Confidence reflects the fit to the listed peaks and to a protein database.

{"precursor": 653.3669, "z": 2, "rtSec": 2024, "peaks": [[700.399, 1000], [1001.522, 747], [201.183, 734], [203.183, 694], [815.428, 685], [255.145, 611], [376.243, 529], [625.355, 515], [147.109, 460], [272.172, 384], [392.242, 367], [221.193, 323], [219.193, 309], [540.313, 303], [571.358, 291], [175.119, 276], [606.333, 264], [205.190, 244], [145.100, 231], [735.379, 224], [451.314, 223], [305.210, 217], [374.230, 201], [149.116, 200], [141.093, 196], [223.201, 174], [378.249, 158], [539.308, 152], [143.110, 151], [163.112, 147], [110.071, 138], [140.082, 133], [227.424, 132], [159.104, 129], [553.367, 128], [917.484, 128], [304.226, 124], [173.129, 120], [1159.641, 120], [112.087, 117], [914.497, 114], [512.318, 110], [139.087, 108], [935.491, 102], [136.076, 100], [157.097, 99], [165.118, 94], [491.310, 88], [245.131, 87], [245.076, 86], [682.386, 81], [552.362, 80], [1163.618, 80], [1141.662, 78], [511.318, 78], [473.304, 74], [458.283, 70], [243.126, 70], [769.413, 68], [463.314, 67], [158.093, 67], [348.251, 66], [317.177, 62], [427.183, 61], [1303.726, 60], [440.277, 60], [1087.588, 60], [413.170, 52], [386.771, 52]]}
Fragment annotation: 175.119 -> y1, 272.172 -> y2, 571.358 -> y5, 700.399 -> y6, 815.428 -> y7, 914.497 -> y8, 392.242 -> b1, 491.310 -> b2, 606.333 -> b3, 735.379 -> b4, 935.491 -> b6, 158.093 -> y1-NH3, 255.145 -> y2-NH3, 682.386 -> y6-H2O, 473.304 -> b2-H2O, 917.484 -> b6-H2O, 463.314 -> a2, 112.087 -> imm(R-NH3), 305.210 -> whole tag
Peptide candidates:
* (+304.21)-SVN(+0.98)ELSVPR (99%)
Mods: an iTRAQ 8-plex tag on the N-terminus and deamidation on N3; Elemental formula: C49[13C]7H96N15[15N]O19; Calculated monoisotopic mass: 1304.7243 Da; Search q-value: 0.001; From protein: Mitochondrial carnitine/acylcarnitine carrier protein (SLC25A20, A0A452E3X4); Position in protein: 203-211; Observed mass: 1304.719 Da; Order taken from the database: L5-S6

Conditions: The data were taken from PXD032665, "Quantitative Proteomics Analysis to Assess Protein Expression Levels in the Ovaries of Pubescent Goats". Source organism: Capra hircus. The peptides result from digestion with trypsin. Instrument used: Q Exactive HF.